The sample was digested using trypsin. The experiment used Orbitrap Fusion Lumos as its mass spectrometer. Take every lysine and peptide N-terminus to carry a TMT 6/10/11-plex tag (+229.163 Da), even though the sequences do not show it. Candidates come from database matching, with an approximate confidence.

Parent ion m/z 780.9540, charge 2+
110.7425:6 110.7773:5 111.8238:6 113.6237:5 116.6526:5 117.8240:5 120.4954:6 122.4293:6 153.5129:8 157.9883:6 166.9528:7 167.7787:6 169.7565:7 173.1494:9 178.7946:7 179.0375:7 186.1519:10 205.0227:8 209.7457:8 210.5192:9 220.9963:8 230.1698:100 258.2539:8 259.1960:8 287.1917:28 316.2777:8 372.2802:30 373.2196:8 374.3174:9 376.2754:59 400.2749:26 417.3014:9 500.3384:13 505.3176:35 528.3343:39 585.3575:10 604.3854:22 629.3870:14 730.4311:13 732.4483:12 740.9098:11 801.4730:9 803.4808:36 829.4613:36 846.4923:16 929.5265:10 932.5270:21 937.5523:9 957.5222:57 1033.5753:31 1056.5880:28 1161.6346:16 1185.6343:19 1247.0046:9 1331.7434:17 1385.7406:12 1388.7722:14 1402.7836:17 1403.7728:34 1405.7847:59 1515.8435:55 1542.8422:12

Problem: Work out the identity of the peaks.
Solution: y1 +K at 376.2754, y2 +E at 505.3176, y3 +V at 604.3854, y4 +Q at 732.4483, y5 +A at 803.4808, y6 +E at 932.5270, y7 +T at 1033.5753, y8 +Q at 1161.6346, b1 +G at 287.1917, b2 +L at 400.2749, b3 +Q at 528.3343, b4 +T at 629.3870, b6 +EA at 829.4613, b7 +Q at 957.5222, b8 +V at 1056.5880, b9 +E at 1185.6343, a1 at 259.1960, a2 at 372.2802, a3 at 500.3384, a7 at 929.5265, cleaved tag at 230.1698

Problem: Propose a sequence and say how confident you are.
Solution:
1. GLQTEAQVEK | very strong

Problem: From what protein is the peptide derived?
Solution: CTTNBP2 N-terminal like (LOC119877186, A0A8C0SJK6), residues 237 to 246 (shared; other genes: 1).

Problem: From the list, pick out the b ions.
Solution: b1, b2, b3, b4, b6, b7, b8 and b9.

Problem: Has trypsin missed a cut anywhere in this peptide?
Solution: None.